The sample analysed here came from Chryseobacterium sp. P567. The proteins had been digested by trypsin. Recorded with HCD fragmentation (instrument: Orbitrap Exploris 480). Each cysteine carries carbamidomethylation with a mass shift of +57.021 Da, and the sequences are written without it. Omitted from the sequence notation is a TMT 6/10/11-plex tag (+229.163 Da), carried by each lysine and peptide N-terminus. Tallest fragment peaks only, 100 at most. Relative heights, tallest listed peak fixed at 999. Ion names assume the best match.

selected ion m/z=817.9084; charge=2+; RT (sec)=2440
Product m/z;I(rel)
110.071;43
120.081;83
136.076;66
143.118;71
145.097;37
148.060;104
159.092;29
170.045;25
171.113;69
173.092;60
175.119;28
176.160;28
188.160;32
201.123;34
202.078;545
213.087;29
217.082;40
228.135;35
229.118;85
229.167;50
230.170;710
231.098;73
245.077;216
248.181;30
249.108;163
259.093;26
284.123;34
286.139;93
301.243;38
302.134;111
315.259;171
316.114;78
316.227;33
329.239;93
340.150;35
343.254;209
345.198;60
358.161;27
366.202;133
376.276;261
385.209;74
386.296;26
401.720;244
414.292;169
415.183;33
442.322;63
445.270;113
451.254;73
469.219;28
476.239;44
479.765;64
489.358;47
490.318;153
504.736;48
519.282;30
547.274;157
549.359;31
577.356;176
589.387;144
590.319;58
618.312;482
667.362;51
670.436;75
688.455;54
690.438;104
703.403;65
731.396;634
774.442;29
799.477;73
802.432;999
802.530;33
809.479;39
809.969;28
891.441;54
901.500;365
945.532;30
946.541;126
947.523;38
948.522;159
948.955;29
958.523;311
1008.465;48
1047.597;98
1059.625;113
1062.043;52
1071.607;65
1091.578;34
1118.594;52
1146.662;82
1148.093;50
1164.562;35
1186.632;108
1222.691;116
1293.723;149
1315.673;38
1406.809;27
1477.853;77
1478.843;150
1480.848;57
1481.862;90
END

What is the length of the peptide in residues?
Peptide length = 14 residues.

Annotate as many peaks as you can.
148.060: y1 +E, 249.108: y2 +T, 345.198: b1 +D, 476.239: b2 +M, 547.274: b3 +A, 618.312: b4 +A, 731.396: b5 +L, 802.432: b6 +A, 901.500: b7 +V, 958.523: b8 +G, 1071.607: b9 +L, 1186.632: b10 +D, 1315.673: b11 +E, 231.098: y2-H2O, 302.134: y3-H2O, 519.282: a3, 590.319: a4, 703.403: a5, 774.442: a6, 228.135: internal AVG, 286.139: internal GLD, 316.114: internal DEA, 340.150: internal LDE-H2O, 358.161: internal LDE, 385.209: internal VGLD, 415.183: internal GLDE, 230.170: cleaved tag

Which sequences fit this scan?
DMAALAVGLDEATE, 99%